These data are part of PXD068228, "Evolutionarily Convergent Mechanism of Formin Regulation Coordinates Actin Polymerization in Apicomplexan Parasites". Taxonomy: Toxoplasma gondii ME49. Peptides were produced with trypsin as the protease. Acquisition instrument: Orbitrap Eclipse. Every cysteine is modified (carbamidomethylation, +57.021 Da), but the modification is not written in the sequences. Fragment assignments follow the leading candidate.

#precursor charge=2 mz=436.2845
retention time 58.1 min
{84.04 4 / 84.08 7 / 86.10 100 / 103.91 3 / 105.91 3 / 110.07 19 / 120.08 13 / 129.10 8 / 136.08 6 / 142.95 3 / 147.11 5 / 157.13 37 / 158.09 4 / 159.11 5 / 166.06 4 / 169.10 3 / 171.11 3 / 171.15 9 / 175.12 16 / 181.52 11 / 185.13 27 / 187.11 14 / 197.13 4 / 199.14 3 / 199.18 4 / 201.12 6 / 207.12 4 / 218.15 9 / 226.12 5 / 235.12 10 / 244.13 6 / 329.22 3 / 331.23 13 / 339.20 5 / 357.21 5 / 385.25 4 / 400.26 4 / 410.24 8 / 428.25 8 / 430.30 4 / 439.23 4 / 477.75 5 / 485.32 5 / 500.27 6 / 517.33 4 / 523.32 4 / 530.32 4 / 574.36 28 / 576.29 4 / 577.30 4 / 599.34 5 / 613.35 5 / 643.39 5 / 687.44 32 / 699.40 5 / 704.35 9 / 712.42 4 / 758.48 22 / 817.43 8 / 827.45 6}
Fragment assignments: 84.08 = imm. K-NH3; 86.10 = imm. L/I; 129.10 = y1-H2O; 147.11 = y1; 157.13 = a2; 159.11 = internal SV-CO; 169.10 = internal SV-H2O; 171.11 = internal LG; 185.13 = b2; 187.11 = internal SV; 201.12 = y2-NH3; 218.15 = y2; 226.12 = internal GSV-H2O; 244.13 = internal GSV; 331.23 = y3; 357.21 = internal LGSV; 430.30 = y4; 517.33 = y5; 523.32 = b6-H2O; 574.36 = y6; 687.44 = y7; 758.48 = y8
Peptide: LALGSVLAK
Confidence in the match: very strong
Calculated monoisotopic mass: 870.5539 Da; Cleavages seen: 8 of 8; Observed mass: 870.554 Da; Residues whose order the peaks leave open: none